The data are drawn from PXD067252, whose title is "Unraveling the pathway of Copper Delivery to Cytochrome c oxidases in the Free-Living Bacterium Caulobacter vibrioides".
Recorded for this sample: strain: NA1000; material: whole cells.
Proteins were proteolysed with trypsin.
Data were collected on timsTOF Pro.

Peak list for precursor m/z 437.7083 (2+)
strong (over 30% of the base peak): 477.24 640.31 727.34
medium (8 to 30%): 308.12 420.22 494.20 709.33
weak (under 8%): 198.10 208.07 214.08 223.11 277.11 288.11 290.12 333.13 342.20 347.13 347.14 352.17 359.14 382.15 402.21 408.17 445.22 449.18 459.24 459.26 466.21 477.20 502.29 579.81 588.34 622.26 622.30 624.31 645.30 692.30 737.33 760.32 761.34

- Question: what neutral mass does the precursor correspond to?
  Subtract 1.00728 from the m/z and multiply the result by 2: 873.402 Da.

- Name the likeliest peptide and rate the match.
  FSYGWSK
Confidence in the match: high
Could also be: n/a

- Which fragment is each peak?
  727.34 is y6 | 640.31 is y5 | 477.24 is y4 | 420.22 is y3 | 494.20 is int(SYGW) | 709.33 is y6-H2O | 308.12 is int(SYG) | 459.24 is y4-H2O | 402.21 is y3-H2O | 622.30 is y5-H2O

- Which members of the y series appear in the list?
  y3, y4, y5 and y6.

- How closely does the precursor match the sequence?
  The calculated m/z comes out at 437.7083, for an error of -0.1 ppm.